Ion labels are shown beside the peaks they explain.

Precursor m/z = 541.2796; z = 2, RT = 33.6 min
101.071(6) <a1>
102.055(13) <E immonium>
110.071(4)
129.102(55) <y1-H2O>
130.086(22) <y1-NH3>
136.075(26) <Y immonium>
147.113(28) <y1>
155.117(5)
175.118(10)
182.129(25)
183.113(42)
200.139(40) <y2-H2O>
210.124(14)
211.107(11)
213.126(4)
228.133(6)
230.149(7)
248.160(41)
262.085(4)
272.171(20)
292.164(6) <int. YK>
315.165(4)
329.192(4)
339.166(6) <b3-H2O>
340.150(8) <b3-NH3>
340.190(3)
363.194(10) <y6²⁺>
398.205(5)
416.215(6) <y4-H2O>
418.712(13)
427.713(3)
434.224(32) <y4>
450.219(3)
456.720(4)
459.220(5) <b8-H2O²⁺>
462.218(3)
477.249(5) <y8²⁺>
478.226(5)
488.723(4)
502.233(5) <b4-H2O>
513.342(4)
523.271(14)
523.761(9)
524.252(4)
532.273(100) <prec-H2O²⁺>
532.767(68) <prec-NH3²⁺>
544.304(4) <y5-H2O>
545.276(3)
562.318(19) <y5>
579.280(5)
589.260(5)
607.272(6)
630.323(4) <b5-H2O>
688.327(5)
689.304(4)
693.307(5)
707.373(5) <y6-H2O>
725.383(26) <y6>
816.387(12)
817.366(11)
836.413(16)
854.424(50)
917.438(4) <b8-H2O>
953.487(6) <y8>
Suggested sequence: QDIYKESAK (0.99)
Chemical formula: C47H76N12O17; Calculated monoisotopic mass: 1080.5451 Da; Backbone bonds with an ion: 5 of 8; Precursor neutral mass: 1080.545 Da

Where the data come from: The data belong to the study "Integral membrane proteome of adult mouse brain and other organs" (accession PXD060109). Sample species: Mus musculus. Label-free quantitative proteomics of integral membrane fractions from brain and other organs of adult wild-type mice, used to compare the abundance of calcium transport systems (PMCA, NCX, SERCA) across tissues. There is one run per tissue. Experimental condition: genotype: wild type; material: spleen; extract: integral membrane fraction (carbonate-extracted); time: adult. Protein digestion was performed with trypsin.